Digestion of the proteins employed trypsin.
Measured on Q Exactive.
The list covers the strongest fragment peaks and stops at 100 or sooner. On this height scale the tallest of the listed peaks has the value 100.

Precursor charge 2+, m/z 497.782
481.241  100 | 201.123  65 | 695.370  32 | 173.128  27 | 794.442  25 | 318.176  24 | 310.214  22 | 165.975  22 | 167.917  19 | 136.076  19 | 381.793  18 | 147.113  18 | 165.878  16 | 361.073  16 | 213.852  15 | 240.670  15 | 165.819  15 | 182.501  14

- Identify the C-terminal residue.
  It is lysine (K).

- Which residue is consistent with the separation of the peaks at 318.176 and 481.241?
  The separation is 163.065, consistent with tyrosine (Y) at residue mass 163.063.

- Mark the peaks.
  147.113 y1 | 318.176 y3 | 481.241 y4 | 695.370 y6 | 794.442 y7 | 201.123 b2 | 173.128 a2 | 136.076 Imm-Y

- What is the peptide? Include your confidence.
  {"LSVTLYNGK": "confident, 99%"}

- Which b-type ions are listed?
  b2.

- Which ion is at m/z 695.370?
  The ion observed at m/z 695.370 is y6. It represents the last 6 residues (TLYNGK), charge 1+.

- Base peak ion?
  m/z 481.241 is assigned as y4, that is, the last 4 residues (YNGK), charge 1+.

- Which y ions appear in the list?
  y1, y3, y4, y6 and y7.